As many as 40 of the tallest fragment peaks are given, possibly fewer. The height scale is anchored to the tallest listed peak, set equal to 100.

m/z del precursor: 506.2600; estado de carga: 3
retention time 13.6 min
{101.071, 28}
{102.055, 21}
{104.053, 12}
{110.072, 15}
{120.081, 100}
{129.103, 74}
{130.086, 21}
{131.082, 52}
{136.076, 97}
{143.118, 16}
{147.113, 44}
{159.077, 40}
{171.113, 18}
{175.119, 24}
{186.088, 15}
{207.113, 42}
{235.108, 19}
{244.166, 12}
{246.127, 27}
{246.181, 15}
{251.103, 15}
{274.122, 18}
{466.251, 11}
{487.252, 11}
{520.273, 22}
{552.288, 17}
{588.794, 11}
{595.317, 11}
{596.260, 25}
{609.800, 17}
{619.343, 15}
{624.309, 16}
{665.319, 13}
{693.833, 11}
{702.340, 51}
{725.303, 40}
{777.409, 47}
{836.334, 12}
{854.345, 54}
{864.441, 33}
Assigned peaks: 147.11 y1+ +K, 246.18 y2+ +V, 552.29 y10++, 609.80 y11++ +D, 702.34 y13++ +GQ, 171.11 b2+ +LG, 129.10 y1-H2O+, 130.09 y1-NH3+, 665.32 y12-NH3++, 693.83 y13-NH3++, 143.12 a2+, 101.07 immonium Q
Shortlist:
* LGQDGSQKDDVQVK [90%]
Chemical formula: C62H105N19O25 | Intensity explained: 28% | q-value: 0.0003 | Protein match: Eukaryotic translation initiation factor 5A (LOC116291404, A0A6P8HHL6) | Protein positions: 101-114 | Neutral mass: 1515.758 Da | Cleavage: one end was not made by the enzyme | Residues the ladder does not order: G5-Q12

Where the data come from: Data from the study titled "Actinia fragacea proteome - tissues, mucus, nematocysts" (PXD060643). The analysed material came from Actinia fragacea. Experimental condition: extract: SDT buffer protein extract, trypsin digest. For digestion, trypsin was used. Setup: Q Exactive HF, HCD.